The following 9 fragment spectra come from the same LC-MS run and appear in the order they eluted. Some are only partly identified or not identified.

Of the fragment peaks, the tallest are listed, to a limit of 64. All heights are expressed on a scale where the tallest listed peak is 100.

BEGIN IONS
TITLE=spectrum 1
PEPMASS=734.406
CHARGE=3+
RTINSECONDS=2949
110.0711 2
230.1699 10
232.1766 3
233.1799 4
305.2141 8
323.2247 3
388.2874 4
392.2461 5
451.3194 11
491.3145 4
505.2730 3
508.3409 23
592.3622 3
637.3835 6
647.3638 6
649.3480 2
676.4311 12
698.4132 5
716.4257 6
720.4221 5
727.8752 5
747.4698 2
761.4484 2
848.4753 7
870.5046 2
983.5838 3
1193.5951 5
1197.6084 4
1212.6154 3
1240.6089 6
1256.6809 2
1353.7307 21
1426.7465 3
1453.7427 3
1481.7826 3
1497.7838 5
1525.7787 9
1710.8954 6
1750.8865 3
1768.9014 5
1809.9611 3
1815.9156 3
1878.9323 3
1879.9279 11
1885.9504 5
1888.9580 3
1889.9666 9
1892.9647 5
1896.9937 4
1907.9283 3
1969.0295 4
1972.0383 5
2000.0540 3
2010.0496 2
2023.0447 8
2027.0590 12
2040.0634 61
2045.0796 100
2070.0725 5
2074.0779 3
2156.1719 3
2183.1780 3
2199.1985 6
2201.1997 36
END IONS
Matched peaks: 451.32 y1, 676.43 y3, 747.47 y4, 1256.68 y9, 1353.73 y10, 1481.78 y11, 1710.90 y13, 1809.96 y14, 392.25 b1, 491.31 b2, 592.36 b3, 720.42 b4, 848.48 b5, 1240.61 b9, 1525.78 b12, 1750.89 b14, 1212.62 a9, 1497.78 a12, 2201.20 prec, 305.21 cleaved tag
Putative IDs:
  [TMTpro]-SVTQQPGSEITAPQK[TMTpro], carrying a sodium ion in place of a proton (+21.982 Da) at an undetermined site, 90%

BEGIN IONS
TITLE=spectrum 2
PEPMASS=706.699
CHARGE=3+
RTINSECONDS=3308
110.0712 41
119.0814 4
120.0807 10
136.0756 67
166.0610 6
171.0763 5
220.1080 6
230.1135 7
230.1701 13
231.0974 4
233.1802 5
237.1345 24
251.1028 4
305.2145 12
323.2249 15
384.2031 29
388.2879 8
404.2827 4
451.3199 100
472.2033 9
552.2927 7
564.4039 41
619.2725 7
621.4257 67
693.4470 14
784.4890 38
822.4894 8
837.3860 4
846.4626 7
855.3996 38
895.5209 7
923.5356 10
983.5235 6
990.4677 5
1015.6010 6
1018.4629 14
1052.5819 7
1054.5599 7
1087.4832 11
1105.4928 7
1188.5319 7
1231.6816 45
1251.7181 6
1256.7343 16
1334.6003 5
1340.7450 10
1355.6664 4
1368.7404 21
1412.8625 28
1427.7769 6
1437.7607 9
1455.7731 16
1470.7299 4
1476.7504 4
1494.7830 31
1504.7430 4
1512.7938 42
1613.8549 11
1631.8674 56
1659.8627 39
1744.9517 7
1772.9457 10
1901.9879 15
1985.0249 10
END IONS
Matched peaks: 451.32 y1, 564.40 y2, 621.43 y3, 784.49 y4, 237.13 b2, 384.20 b3, 552.29 b5, 855.40 b8, 1018.46 b9, 1105.49 b10, 1334.60 b12, 895.52 y5-NH3, 837.39 b8-H2O, 1087.48 b10-H2O, 1188.53 b11-H2O, 990.47 a9, 230.11 internal-TQ, 251.10 internal-YS, 472.20 internal-PASTD, 110.07 imm H, 120.08 imm F, 136.08 imm Y, 305.21 cleaved tag
Putative IDs:
  VHFPASTDYSTQYGLK[TMTpro], 99%
Mods: a TMTpro tag on K16
Residues the ladder does not order: V1-H2, P4-A5, S6-D8, T11-Q12

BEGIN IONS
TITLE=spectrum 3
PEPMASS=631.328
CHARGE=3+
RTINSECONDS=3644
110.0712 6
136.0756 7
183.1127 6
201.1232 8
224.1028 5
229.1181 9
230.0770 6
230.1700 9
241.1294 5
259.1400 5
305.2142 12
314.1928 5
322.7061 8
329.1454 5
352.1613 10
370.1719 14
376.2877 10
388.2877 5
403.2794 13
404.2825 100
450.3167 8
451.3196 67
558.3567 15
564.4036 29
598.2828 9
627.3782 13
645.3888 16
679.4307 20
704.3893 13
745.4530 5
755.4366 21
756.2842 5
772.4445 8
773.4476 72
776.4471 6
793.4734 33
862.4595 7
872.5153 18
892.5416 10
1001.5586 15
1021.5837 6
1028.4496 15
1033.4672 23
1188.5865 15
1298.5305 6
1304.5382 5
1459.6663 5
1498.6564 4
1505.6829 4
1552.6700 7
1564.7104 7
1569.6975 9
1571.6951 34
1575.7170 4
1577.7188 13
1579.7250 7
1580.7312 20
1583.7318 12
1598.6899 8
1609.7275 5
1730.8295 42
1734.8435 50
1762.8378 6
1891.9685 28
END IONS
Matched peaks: none
Putative IDs: unidentified

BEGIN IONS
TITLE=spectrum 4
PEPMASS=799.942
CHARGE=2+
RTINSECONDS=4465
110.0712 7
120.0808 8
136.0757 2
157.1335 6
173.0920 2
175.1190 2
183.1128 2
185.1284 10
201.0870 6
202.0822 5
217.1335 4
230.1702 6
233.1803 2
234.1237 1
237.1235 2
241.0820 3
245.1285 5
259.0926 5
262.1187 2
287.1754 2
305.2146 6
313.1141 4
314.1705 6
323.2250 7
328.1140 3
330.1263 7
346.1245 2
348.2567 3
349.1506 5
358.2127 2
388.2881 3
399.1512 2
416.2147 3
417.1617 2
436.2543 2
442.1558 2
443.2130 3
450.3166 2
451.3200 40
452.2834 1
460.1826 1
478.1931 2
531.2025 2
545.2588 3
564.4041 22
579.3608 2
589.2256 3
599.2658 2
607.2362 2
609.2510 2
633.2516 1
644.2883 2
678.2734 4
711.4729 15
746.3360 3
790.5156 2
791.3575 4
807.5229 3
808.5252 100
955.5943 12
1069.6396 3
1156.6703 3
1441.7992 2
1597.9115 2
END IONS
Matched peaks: 451.32 y1, 564.40 y2, 711.47 y3, 808.53 y4, 955.59 y5, 1069.64 y6, 1156.67 y7, 185.13 b2, 314.17 b3, 443.21 b4, 644.29 b6, 791.36 b7, 790.52 y4-H2O, 157.13 a2, 173.09 internal-AE-CO, 201.09 internal-AE, 202.08 internal-SN, 217.13 internal-FP-CO, 234.12 internal-NF-CO, 241.08 internal-EE-H2O, 245.13 internal-FP, 259.09 internal-EE, 262.12 internal-NF, 328.11 internal-EES-H2O, 346.12 internal-EES, 349.15 internal-SNF, 358.21 internal-PFI, 417.16 internal-AEES, 478.19 internal-ESNF, 120.08 imm F, 305.21 cleaved tag
Putative IDs:
  IAEESNFPFIK[TMTpro], 99%
Mods: a TMTpro tag on K11
Protein's organism: Rattus norvegicus
Residues the ladder does not order: I1-A2

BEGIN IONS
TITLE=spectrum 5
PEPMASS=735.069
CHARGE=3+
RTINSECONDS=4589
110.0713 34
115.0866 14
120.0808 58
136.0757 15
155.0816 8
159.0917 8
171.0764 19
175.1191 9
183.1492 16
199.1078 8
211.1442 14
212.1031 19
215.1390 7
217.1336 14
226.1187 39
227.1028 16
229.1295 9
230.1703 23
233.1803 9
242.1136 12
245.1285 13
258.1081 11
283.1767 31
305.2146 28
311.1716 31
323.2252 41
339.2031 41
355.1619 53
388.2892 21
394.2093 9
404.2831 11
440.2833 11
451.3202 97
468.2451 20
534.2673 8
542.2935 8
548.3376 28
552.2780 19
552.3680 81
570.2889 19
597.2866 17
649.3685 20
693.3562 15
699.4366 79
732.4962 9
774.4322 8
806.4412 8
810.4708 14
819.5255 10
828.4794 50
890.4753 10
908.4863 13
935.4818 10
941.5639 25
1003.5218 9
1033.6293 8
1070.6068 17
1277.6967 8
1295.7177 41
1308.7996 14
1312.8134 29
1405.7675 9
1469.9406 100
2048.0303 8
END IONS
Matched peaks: 451.32 y1, 552.37 y2, 699.44 y3, 828.48 y4, 941.56 y5, 1070.61 y6, 1295.72 y8, 570.29 b7, 908.49 b10, 810.47 y4-H2O, 1277.70 y8-H2O, 1405.77 y9-H2O, 171.08 b2-H2O, 242.11 b3-H2O, 552.28 b7-H2O, 890.48 b10-H2O, 542.29 a7, 212.10 internal-PGG, 226.12 internal-APG, 311.17 internal-PGGV, 339.20 internal-PLQ, 355.16 internal-PQE, 468.25 internal-PQEL, 597.29 internal-PQELE, 693.36 internal-PLQPQE, 120.08 imm F, 305.21 cleaved tag
Putative IDs:
  TSAPGGVPLQPQELEFTK[TMTpro], 90%
Mods: a TMTpro tag on K18
Protein's organism: Rattus norvegicus
Residues the ladder does not order: T1-V7, P8-Q10, P11-Q12

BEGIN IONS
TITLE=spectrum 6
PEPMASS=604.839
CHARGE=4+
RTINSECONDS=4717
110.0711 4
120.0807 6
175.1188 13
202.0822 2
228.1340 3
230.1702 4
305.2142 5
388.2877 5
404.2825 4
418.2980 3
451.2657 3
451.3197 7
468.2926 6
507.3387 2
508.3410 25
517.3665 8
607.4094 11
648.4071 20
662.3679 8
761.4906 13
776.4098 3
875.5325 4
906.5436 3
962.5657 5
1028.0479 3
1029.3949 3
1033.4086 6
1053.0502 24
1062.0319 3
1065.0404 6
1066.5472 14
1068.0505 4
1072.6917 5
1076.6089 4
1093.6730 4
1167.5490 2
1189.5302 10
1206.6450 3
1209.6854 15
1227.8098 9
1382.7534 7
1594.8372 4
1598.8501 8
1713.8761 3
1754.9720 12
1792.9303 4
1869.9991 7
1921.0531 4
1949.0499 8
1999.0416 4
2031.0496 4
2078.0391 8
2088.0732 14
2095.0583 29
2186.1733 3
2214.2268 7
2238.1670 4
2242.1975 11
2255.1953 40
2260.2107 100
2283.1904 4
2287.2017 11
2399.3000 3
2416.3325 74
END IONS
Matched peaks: 175.12 y1, 468.29 y4, 1227.81 y8, 1754.97 y12, 1870.00 y13, 1999.04 y14, 418.30 b1, 662.37 b3, 776.41 b4, 1189.53 b7, 1949.05 b11, 451.27 y4-NH3, 1921.05 a11, 2416.33 prec, 120.08 imm F, 305.21 cleaved tag
Putative IDs:
  [TMTpro]-IEDNFEDIITK[TMTpro]PPVR + a sodium ion in place of a proton (+21.982 Da) (site open), 90%
Protein's organism: Rattus norvegicus

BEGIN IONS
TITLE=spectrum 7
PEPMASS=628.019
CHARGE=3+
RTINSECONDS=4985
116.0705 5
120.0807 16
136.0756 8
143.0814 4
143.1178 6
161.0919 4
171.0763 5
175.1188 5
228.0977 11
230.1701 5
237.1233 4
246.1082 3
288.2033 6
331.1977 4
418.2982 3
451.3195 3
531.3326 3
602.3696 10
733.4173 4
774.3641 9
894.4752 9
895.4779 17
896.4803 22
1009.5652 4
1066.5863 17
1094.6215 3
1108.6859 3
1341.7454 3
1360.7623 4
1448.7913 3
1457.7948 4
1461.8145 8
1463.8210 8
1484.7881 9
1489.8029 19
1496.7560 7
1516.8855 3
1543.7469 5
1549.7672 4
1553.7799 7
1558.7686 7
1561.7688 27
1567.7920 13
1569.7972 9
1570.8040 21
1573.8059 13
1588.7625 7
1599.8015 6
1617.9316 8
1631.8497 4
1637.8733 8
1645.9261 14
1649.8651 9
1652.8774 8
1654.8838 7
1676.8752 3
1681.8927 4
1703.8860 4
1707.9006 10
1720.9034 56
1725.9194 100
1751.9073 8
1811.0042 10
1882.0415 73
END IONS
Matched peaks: none
Putative IDs: unassigned

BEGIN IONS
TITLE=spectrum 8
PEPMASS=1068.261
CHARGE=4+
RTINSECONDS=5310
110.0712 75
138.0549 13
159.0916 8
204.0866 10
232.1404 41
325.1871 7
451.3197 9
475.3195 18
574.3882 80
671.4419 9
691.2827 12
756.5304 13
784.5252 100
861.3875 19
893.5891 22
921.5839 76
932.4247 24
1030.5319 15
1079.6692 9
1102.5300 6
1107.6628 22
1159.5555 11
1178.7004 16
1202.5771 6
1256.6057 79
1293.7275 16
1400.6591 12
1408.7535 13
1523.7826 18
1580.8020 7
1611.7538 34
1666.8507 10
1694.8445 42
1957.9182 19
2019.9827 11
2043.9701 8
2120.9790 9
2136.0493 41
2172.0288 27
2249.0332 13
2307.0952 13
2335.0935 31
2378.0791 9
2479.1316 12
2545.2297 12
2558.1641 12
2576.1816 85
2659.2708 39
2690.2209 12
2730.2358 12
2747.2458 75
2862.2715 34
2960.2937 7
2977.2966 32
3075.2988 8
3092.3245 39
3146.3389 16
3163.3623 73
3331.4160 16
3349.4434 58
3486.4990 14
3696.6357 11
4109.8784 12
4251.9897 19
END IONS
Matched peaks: 232.14 y2, 691.28 y6, 861.39 y8, 932.42 y9, 1102.53 y11, 1159.56 y12, 1256.61 y13, 1400.66 y15, 1611.75 y17, 2378.08 y23, 2479.13 y24, 2576.18 y25, 2690.22 y26, 2747.25 y27, 2862.27 y28, 2977.30 y29, 3092.32 y30, 3163.36 y31, 3349.44 y32, 3486.50 y33, 3696.64 y35, 475.32 b2, 574.39 b3, 671.44 b4, 784.53 b5, 921.58 b6, 1107.66 b7, 1178.70 b8, 1293.73 b9, 1408.75 b10, 1523.78 b11, 1580.80 b12, 1694.84 b13, 2043.97 b16, 2172.03 b17, 2335.09 b18, 2545.23 b20, 2659.27 b21, 2558.16 y25-H2O, 2730.24 y27-NH3, 2960.29 y29-NH3, 3075.30 y30-NH3, 3146.34 y31-NH3, 3331.42 y32-H2O, 756.53 a5, 893.59 a6, 1079.67 a7, 1666.85 a13, 2307.10 a18, 325.19 internal-PLN, 110.07 imm H, 159.09 imm W
Putative IDs:
  [TMTpro]-GLVPLHWADDDGNPTEQYPLNPNGSPGGIAGIC[Carbamidomethyl]SPDGR, carrying a sodium ion in place of a proton (+21.982 Da) at an undetermined site, 90%
Protein's organism: Rattus norvegicus

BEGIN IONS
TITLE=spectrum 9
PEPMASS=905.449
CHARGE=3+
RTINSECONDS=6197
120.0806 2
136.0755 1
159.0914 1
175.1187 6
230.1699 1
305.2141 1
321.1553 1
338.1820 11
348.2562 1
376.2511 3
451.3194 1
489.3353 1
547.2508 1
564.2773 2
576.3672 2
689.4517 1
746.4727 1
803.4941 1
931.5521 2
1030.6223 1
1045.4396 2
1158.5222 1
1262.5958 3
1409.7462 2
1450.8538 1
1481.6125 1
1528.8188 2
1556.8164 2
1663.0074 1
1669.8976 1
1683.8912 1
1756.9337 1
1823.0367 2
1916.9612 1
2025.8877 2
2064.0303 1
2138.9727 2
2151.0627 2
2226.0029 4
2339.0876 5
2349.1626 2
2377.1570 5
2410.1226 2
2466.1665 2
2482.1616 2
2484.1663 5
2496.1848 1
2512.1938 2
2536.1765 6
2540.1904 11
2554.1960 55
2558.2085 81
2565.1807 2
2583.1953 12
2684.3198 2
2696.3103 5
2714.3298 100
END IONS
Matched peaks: none
Putative IDs: not identified

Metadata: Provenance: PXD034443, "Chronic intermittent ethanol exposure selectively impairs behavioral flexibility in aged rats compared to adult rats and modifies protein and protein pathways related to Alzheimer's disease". Organism: Rattus norvegicus. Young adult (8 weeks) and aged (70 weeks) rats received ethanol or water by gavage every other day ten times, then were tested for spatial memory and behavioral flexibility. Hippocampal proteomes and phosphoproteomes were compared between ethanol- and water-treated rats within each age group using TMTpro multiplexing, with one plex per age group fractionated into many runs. Experimental condition: material: hippocampus; time: young adult (8 weeks old at start); tmt mix: ethanol gavage and water gavage rats; fraction: 24. Protease used: trypsin. Instrument for these spectra: Q Exactive HF.